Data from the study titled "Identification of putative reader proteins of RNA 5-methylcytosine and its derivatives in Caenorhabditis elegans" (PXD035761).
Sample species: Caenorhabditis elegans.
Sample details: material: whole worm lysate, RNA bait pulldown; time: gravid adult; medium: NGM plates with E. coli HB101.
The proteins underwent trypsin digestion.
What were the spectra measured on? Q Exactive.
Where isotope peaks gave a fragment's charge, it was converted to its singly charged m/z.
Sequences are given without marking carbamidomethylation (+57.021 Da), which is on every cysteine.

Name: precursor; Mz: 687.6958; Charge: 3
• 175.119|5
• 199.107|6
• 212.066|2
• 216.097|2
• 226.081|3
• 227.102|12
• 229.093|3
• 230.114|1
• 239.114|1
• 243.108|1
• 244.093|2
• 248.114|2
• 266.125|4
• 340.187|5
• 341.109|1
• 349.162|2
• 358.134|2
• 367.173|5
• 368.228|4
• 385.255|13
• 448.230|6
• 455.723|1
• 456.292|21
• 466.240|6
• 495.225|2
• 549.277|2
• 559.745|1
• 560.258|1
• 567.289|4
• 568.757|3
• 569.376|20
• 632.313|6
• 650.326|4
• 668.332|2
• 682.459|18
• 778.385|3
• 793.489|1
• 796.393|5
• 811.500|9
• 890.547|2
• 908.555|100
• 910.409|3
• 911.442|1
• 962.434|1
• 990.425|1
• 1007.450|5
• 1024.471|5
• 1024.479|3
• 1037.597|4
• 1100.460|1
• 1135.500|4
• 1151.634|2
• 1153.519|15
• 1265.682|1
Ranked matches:
* GAHTVTTQNNEPELLAPLR	99%
Modified residues: none; Elemental formula: C88H145N27O30; Calculated monoisotopic mass: 2060.0651 Da; Matched intensity: 91%; From protein: Large ribosomal subunit protein eL21 (rpl-21, P34334); Protein positions: 138-156; Precursor neutral mass: 2060.066 Da; Stretches of unproven order: G1-H3, P17-L18
Interpreted peaks:
• 175.119|5 [y1]
• 199.107|6 [internal-EP-CO]
• 212.066|2 [?]
• 216.097|2 [internal-NE-CO]
• 226.081|3 [internal-NE-H2O]
• 227.102|12 [internal-EP]
• 229.093|3 [internal-NN]
• 230.114|1 [internal-TQ]
• 239.114|1 [internal-HT]
• 243.108|1 [internal-QN]
• 244.093|2 [internal-NE]
• 248.114|2 [b3-H2O]
• 266.125|4 [b3]
• 340.187|5 [internal-PEL]
• 341.109|1 [?]
• 349.162|2 [b4-H2O]
• 358.134|2 [internal-NNE]
• 367.173|5 [b4]
• 368.228|4 [y3-NH3]
• 385.255|13 [y3]
• 448.230|6 [b5-H2O]
• 455.723|1 [b9^2]
• 456.292|21 [y4]
• 466.240|6 [b5]
• 495.225|2 [?]
• 549.277|2 [b6-H2O]
• 559.745|1 [?]
• 560.258|1 [?]
• 567.289|4 [b6]
• 568.757|3 [b11-NH3^2]
• 569.376|20 [y5]
• 632.313|6 [?]
• 650.326|4 [b7-H2O]
• 668.332|2 [b7]
• 682.459|18 [y6]
• 778.385|3 [b8-H2O]
• 793.489|1 [y7-H2O]
• 796.393|5 [b8]
• 811.500|9 [y7]
• 890.547|2 [y8-H2O]
• 908.555|100 [y8]
• 910.409|3 [?]
• 911.442|1 [?]
• 962.434|1 [?]
• 990.425|1 [?]
• 1007.450|5 [b10-NH3]
• 1024.471|5 [?]
• 1024.479|3 [b10]
• 1037.597|4 [y9]
• 1100.460|1 [?]
• 1135.500|4 [?]
• 1151.634|2 [y10]
• 1153.519|15 [b11]
• 1265.682|1 [y11]